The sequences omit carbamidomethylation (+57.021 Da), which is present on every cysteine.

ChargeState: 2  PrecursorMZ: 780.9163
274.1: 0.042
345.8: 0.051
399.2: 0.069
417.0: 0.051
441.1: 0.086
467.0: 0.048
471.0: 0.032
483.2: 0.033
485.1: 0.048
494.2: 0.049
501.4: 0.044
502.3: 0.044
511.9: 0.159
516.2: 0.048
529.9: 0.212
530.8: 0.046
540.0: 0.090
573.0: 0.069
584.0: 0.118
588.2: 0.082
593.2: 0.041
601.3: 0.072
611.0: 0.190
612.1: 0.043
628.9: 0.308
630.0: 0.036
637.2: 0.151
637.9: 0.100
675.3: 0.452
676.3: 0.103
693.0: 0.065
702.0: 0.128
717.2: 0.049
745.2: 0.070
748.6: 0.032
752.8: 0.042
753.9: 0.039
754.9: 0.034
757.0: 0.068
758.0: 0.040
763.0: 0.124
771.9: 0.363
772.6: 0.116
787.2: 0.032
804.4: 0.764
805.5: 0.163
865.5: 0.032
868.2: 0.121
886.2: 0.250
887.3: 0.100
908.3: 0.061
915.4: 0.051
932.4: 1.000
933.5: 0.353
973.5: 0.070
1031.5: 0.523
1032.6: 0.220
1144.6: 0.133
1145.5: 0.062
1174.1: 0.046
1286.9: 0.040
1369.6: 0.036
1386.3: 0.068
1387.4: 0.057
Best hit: ASEELVKESSNIVR (confidence 99%)
Mods: none
Chemical formula: C65H113N19O25
Share of listed intensity explained: 79%
Protein: Ribonuclease J (rnj, A0A2T5IRE2)
Observed mass: 1559.818 Da
Stretches of unproven order: A1-S2, S10-I12, V13-R14
Labelled peaks: 274.1: y(2) | 588.2: y(5) | 675.3: y(6) | 804.4: y(7) | 932.4: y(8) | 1031.5: y(9) | 516.2: y(9)++ | 1144.6: y(10) | 573.0: y(10)++ | 637.2: y(11)++ | 702.0: y(12)++ | 417.0: b(4) | 529.9: b(5) | 628.9: b(6) | 886.2: b(8) | 973.5: b(9) | 483.2: y(4)-H2O | 787.2: y(7)-NH3 | 915.4: y(8)-NH3 | 399.2: b(4)-H2O | 511.9: b(5)-H2O | 611.0: b(6)-H2O | 868.2: b(8)-H2O | 1369.6: b(13)-NH3 | 601.3: a(6) | 771.9: parent-H2O++ | 530.8: b(5) isotope | 612.1: b(6)-H2O isotope | 630.0: b(6) isotope | 676.3: y(6) isotope | 805.5: y(7) isotope | 887.3: b(8) isotope | 933.5: y(8) isotope | 1032.6: y(9) isotope | 1145.5: y(10) isotope

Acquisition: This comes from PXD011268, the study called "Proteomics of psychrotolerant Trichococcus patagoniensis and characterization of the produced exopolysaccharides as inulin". The biological source of the sample is Trichococcus patagoniensis. Sample details: strain: DSM 18806T; material: cells; treatment: growth at 0 °C; extract: French press lysate, in-gel tryptic digest; fraction: gel slice b. Proteins were cut into peptides with trypsin. Instrument: LTQ Orbitrap; fragmentation: CID. MS2 resolution: low (0.5 m/z tolerance).